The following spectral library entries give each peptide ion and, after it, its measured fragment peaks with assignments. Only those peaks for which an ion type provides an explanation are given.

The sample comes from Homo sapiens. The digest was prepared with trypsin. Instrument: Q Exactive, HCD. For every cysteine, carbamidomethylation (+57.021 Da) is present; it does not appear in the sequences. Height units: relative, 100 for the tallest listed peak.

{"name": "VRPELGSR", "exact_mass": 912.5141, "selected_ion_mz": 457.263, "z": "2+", "mzs": [70.065,72.081,86.096,112.087,145.060,157.107,158.091,175.118,199.106,227.100,239.149,245.123,256.175,262.150,302.144,319.171,329.677,340.185,399.215,407.728,415.227,432.254,448.257,454.275,482.269,561.296,567.356,595.353,640.338,641.325,652.373,658.348,711.409,721.393,739.405,797.421], "intensities": [20,27,4,13,1,1,13,27,3,7,100,5,34,1,4,5,26,3,9,7,3,24,12,3,14,4,2,5,4,5,8,92,5,2,6,2], "assignment": ["imm P","imm V","imm L/I","imm R-17","internal GS","y1-18","y1-17","y1","internal PE-28","internal PE","b2-17","y2-17","b2","y2","y3-17","y3","y6(2+)","internal PEL","y7-17(2+)","y7(2+)","y4-17","y4","parent-18(2+)","a4","b4","y5","a5","b5","y6-18","y6-17","b6","y6","a7","b7-18","b7","y7-17"]}
Probability correct: 99%